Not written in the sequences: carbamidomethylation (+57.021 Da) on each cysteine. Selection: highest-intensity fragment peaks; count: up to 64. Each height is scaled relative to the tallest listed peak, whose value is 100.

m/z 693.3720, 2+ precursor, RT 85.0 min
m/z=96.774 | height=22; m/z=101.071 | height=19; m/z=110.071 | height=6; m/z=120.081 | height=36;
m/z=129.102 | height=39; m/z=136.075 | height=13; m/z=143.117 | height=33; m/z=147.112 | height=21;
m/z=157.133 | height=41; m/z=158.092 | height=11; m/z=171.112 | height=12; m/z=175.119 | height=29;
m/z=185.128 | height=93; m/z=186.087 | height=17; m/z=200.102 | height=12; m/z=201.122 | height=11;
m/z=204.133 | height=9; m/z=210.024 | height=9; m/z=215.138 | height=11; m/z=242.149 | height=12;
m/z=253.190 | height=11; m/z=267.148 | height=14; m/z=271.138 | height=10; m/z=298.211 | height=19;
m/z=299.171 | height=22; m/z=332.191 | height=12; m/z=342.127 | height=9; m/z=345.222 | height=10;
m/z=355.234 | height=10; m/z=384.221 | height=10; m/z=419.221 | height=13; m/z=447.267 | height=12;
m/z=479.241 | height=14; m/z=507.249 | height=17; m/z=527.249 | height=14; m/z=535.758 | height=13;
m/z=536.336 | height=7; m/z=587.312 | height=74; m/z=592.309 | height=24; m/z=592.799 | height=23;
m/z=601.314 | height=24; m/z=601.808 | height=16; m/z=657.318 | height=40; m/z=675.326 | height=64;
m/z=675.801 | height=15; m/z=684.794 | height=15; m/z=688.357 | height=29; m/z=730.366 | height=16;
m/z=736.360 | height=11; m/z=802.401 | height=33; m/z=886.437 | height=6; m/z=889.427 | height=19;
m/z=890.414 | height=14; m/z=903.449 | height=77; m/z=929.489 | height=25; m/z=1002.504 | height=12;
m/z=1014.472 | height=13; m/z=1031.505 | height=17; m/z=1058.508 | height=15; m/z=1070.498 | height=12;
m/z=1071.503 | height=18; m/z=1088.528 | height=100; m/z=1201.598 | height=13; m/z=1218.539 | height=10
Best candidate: ALIGQTNTPASGGAK (confidence 0.99)
Precursor mass error: -1.2 ppm
Explained intensity: 59%
Neutral mass: 1384.729 Da
Order not fixed by the main ion series: A1-L2, P9-A10, G12-A14
Fragment annotation: 101.07 (imm Q); 129.10 (y1-H2O); 143.12 (int(IG-CO)); 147.11 (y1); 157.13 (a2); 158.09 (int(GQ-CO)); 171.11 (int(IG)); 185.13 (b2); 186.09 (int(GQ)); 201.12 (y2-NH3); 298.21 (b3); 299.17 (int(IGQ)); 332.19 (y4); 355.23 (b4); 419.22 (y5); 507.25 (y11-H2O^2); 535.76 (y12-H2O^2); 587.31 (y7); 592.31 (y13-H2O^2); 592.80 (y13-NH3^2); 601.31 (y13^2); 688.36 (y8); 802.40 (y9); 903.45 (y10); 1014.47 (y11-NH3); 1031.51 (y11); 1071.50 (y12-NH3); 1088.53 (y12)

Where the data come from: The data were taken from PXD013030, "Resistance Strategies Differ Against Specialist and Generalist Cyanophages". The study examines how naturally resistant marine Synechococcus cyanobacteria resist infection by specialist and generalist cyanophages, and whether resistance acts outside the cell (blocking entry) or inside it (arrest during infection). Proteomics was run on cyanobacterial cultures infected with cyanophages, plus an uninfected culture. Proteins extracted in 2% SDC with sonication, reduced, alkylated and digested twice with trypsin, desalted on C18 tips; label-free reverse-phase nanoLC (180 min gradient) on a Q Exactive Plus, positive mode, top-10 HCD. Sample conditions: organism: Synechococcus; treatment: cyanophage infection. Protein digestion was performed with trypsin. Peptide fragmentation: HCD.